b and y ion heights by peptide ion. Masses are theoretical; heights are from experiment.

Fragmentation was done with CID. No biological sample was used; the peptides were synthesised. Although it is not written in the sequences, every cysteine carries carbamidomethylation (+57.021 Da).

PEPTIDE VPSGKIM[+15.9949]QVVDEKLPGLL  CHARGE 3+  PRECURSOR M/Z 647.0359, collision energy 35
> 197.128 2 b2
> 399.260 30 y4
> 429.231 14 b8²⁺
> 469.277 5 b5
> 478.765 36 b9²⁺
> 492.292 5 y9²⁺
> 512.344 5 y5
> 528.299 32 b10²⁺
> 582.361 5 b6
> 585.813 14 b11²⁺
> 640.439 2 y6
> 714.382 7 b13²⁺
> 729.396 5 b7
> 769.482 16 y7
> 770.924 64 b14²⁺
> 828.474 9 y15²⁺
> 847.961 11 b16²⁺
> 857.455 5 b8
> 871.990 100 y16²⁺
> 884.509 52 y8
> 904.503 70 b17²⁺
> 920.516 39 y17²⁺
> 956.523 7 b9
> 983.577 39 y9

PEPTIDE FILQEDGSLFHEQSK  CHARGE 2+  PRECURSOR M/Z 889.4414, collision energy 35
> 261.160 4 b2
> 362.203 7 y3
> 374.244 6 b3
> 444.732 2 y7²⁺
> 488.248 3 y8²⁺
> 491.246 20 y4
> 502.302 7 b4
> 516.759 4 y9²⁺
> 574.273 4 y10²⁺
> 628.305 39 y5
> 631.345 11 b5
> 638.794 3 y11²⁺
> 644.322 2 b11²⁺
> 702.823 17 y12²⁺
> 708.843 4 b12²⁺
> 746.372 19 b6
> 759.365 100 y13²⁺
> 772.873 5 b13²⁺
> 775.373 44 y6
> 803.393 5 b7
> 816.389 9 b14²⁺
> 975.489 13 y8
> 1003.509 9 b9
> 1032.511 63 y9
> 1147.538 37 y10
> 1150.578 8 b10
> 1276.580 34 y11
> 1287.637 21 b11
> 1404.639 14 y12
> 1416.679 13 b12
> 1517.723 12 y13
> 1544.738 12 b13
> 1631.770 3 b14

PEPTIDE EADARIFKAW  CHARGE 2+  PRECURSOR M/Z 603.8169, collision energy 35
> 205.097 13 y1
> 276.134 27 y2
> 316.114 1 b3
> 402.206 1 b7²⁺
> 404.229 10 y3
> 446.264 76 y7²⁺
> 466.253 3 b8²⁺
> 501.772 100 b9²⁺
> 503.777 8 y8²⁺
> 539.296 11 y9²⁺
> 543.252 7 b5
> 551.298 6 y4
> 656.336 7 b6
> 664.382 2 y5
> 803.405 20 b7
> 820.483 7 y6
> 891.520 7 y7
> 931.500 41 b8
> 1002.537 11 b9
> 1006.547 4 y8

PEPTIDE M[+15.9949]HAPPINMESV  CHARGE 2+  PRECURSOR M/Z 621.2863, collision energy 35
> 205.118 6 y2
> 285.102 2 b2
> 334.161 4 y3
> 356.139 7 b3
> 389.189 3 b7²⁺
> 454.710 12 b8²⁺
> 465.201 5 y4
> 519.231 30 b9²⁺
> 547.769 3 y10²⁺
> 550.244 11 b5
> 562.747 100 b10²⁺
> 579.244 8 y5
> 663.328 13 b6
> 777.371 16 b7
> 789.381 2 y7
> 886.434 6 y8
> 908.412 10 b8
> 957.471 2 y9
> 1037.454 24 b9
> 1124.486 2 b10

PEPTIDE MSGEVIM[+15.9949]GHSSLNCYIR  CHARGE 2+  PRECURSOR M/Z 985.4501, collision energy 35
> 504.212 8 b5
> 611.297 23 y4
> 617.296 8 b6
> 677.306 15 y11²⁺
> 725.340 46 y5
> 733.848 15 y12²⁺
> 783.382 38 y13²⁺
> 838.424 15 y6
> 847.903 8 y14²⁺
> 876.414 46 y15²⁺
> 919.930 8 y16²⁺
> 925.456 54 y7
> 958.412 46 b9
> 1012.488 100 y8
> 1045.444 23 b10
> 1149.547 38 y9
> 1206.568 100 y10
> 1245.560 15 b12
> 1353.604 54 y11
> 1359.603 8 b13
> 1466.688 23 y12
> 1795.781 8 b16

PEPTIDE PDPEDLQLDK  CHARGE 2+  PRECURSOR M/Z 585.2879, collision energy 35
> 213.087 21 b2
> 262.140 2 y2
> 375.224 3 y3
> 439.182 2 b4
> 479.248 81 y8²⁺
> 503.282 3 y4
> 536.761 9 y9²⁺
> 554.209 10 b5
> 616.366 13 y5
> 667.293 2 b6
> 731.393 7 y6
> 795.352 2 b7
> 860.436 4 y7
> 908.436 1 b8
> 957.489 100 y8
> 1023.463 5 b9
> 1072.516 6 y9

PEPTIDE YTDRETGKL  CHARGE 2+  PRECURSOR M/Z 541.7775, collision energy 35
> 260.197 6 y2
> 265.118 11 b2
> 317.218 4 y3
> 352.208 8 y6²⁺
> 380.145 4 b3
> 409.722 10 y7²⁺
> 418.266 11 y4
> 460.246 12 y8²⁺
> 476.230 100 b8²⁺
> 536.246 2 b4
> 665.289 28 b5
> 703.410 12 y6
> 766.337 29 b6
> 818.437 13 y7
> 823.358 55 b7
> 919.484 2 y8
> 951.453 9 b8

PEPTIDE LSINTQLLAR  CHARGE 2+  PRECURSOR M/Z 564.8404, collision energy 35
> 175.119 9 y1
> 201.123 15 b2
> 246.156 44 y2
> 314.207 3 b3
> 359.240 41 y3
> 428.250 15 b4
> 464.782 82 y8²⁺
> 472.324 35 y4
> 508.298 12 y9²⁺
> 529.298 9 b5
> 600.383 41 y5
> 657.357 9 b6
> 701.430 53 y6
> 770.441 12 b7
> 815.473 100 y7
> 883.525 15 b8
> 928.557 41 y8
> 954.562 9 b9
> 1015.589 9 y9

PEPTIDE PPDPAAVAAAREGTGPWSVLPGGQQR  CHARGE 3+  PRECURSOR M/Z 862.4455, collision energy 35
> 310.140 12 b3
> 478.230 1 b5
> 545.279 1 y5
> 549.267 2 b6
> 573.799 2 b12²⁺
> 642.332 30 y6
> 648.335 2 b7
> 719.372 1 b8
> 755.416 9 y7
> 790.409 1 b9
> 854.484 3 y8
> 898.464 4 y17²⁺
> 915.960 4 b19²⁺
> 933.982 10 y18²⁺
> 941.516 4 y9
> 969.501 21 y19²⁺
> 972.502 9 b20²⁺
> 1019.035 16 y20²⁺
> 1021.029 1 b21²⁺
> 1054.553 12 y21²⁺
> 1090.072 4 y22²⁺
> 1138.598 100 y23²⁺
> 1196.112 13 y24²⁺
> 1224.648 2 y11
> 1244.638 13 y25²⁺

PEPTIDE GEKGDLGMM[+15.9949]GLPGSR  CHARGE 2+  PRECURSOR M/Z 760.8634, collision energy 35
> 319.172 2 y3
> 372.188 3 b4
> 416.225 100 y4
> 432.707 2 y8²⁺
> 487.215 19 b5
> 529.309 5 y5
> 575.273 3 y11²⁺
> 586.331 20 y6
> 600.299 22 b6
> 601.781 7 b12²⁺
> 603.784 3 y12²⁺
> 630.292 2 b13²⁺
> 657.320 5 b7
> 667.831 51 y13²⁺
> 673.808 2 b14²⁺
> 732.353 5 y14²⁺
> 733.366 17 y7
> 788.361 8 b8
> 864.407 10 y8
> 921.428 41 y9
> 935.396 7 b9
> 992.418 3 b10
> 1034.512 31 y10
> 1105.502 56 b11
> 1149.539 7 y11
> 1206.561 29 y12
> 1346.608 3 b14

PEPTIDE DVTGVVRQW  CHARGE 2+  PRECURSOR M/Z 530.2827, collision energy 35
> 205.097 12 y1
> 215.103 14 b2
> 316.150 22 b3
> 333.156 14 y2
> 373.172 8 b4
> 423.235 86 y7²⁺
> 428.238 4 b8²⁺
> 472.240 80 b5
> 472.769 10 y8²⁺
> 489.257 46 y3
> 571.309 28 b6
> 588.325 100 y4
> 687.394 11 y5
> 727.410 26 b7
> 744.415 31 y6
> 845.463 40 y7
> 855.468 33 b8

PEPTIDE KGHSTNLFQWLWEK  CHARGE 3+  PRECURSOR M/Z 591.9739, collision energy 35
> 186.124 2 b2
> 205.611 2 b4²⁺
> 276.155 10 y2
> 288.163 2 y4²⁺
> 313.156 2 b6²⁺
> 323.183 2 b3
> 369.698 27 b7²⁺
> 381.203 7 y5²⁺
> 410.215 2 b4
> 443.233 71 b8²⁺
> 445.232 15 y6²⁺
> 462.235 42 y3
> 507.262 100 b9²⁺
> 511.262 6 b5
> 518.766 22 y7²⁺
> 575.319 55 y4
> 600.301 11 b10²⁺
> 625.305 6 b6
> 632.330 2 y9²⁺
> 656.844 51 b11²⁺
> 682.854 2 y10²⁺
> 726.370 3 y11²⁺
> 738.389 21 b7
> 749.883 18 b12²⁺
> 761.398 82 y5
> 814.404 29 b13²⁺
> 823.410 4 y13²⁺
> 885.458 36 b8
> 889.457 74 y6
> 1013.516 8 b9
> 1036.525 19 y7
> 1149.609 1 y8

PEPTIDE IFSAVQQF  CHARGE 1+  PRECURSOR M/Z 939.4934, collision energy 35
> 294.145 3 y2
> 348.192 1 b3
> 419.229 3 b4
> 422.203 26 y3
> 518.297 27 b5
> 521.272 9 y4
> 592.309 8 y5
> 646.356 47 b6
> 679.341 22 y6
> 774.414 100 b7
> 826.409 3 y7

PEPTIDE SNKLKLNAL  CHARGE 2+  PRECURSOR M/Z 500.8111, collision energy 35
> 202.082 14 b2
> 203.139 13 y2
> 317.182 4 y3
> 330.177 16 b3
> 399.745 6 b7²⁺
> 400.274 51 y7²⁺
> 430.266 13 y4
> 435.264 61 b8²⁺
> 443.261 38 b4
> 457.295 16 y8²⁺
> 558.361 50 y5
> 571.356 14 b5
> 671.445 100 y6
> 684.440 15 b6
> 798.483 13 b7
> 799.540 43 y7
> 869.520 6 b8